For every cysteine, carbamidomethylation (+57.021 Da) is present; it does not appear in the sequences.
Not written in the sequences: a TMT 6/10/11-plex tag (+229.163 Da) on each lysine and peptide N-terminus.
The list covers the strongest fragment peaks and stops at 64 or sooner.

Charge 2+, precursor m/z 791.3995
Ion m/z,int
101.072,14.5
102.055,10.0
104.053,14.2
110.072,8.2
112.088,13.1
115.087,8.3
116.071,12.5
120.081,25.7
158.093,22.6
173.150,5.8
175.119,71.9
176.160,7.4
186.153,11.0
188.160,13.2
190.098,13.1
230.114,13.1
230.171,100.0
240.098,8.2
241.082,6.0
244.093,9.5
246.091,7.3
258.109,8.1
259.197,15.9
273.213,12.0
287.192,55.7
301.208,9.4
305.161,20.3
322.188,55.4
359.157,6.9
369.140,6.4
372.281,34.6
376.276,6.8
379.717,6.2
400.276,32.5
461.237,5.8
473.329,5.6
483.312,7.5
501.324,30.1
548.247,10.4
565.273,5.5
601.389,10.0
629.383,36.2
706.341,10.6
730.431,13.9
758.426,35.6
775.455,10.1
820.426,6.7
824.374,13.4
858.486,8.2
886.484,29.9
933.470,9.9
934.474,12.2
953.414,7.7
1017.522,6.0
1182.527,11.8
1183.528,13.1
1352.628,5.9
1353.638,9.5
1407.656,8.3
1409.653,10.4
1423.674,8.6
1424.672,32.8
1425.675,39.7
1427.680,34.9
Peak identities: y1+ at 175.119; y2+ at 322.188; y4+ at 565.273; y6+ at 824.374; y7+ at 953.414; y9+ at 1182.527; b1+ at 287.192; b2+ at 400.276; b3+ at 501.324; b4+ at 629.383; b5+ at 758.426; b6+ at 886.484; b7+ at 1017.522; y1-NH3+ at 158.093; y2-NH3+ at 305.161; y4-NH3+ at 548.247; b3-H2O+ at 483.312; a1+ at 259.197; a2+ at 372.281; a3+ at 473.329; a4+ at 601.389; a5+ at 730.431; a6+ at 858.486; TQ internal at 230.114; QE-H2O internal at 240.098; NE internal at 244.093; MN internal at 246.091; QE internal at 258.109; TQE internal at 359.157; imm. Q at 101.072; imm. E at 102.055; imm. M at 104.053; imm. R-NH3 at 112.088; imm. F at 120.081; intact tag at 230.171; y9+ isotope at 1183.528
Peptide call: GITQEQMNEFR, 0.99
Elemental formula: C64[13C]4H109N18[15N]O22S; Theoretical neutral mass: 1580.7820 Da; Intensity explained: 70%; Bonds covered: 9 of 10; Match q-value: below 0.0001; Protein: Alpha-actinin-2 (Actn2, Q9JI91); Position in protein: 749-759; Species: Mus musculus; Observed mass: 1580.784 Da; Order not fixed by the main ion series: N8-E9

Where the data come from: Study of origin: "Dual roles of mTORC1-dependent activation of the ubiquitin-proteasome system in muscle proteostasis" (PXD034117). The sample was taken from Mus musculus. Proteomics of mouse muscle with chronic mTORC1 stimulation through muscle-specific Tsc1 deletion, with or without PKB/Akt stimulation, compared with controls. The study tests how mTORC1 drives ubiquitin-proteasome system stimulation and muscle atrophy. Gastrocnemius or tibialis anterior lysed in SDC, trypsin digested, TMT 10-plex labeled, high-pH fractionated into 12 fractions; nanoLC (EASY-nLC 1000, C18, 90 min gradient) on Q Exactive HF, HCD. Sample conditions: material: skeletal muscle. The protease used was trypsin. The spectra were recorded on Q Exactive HF.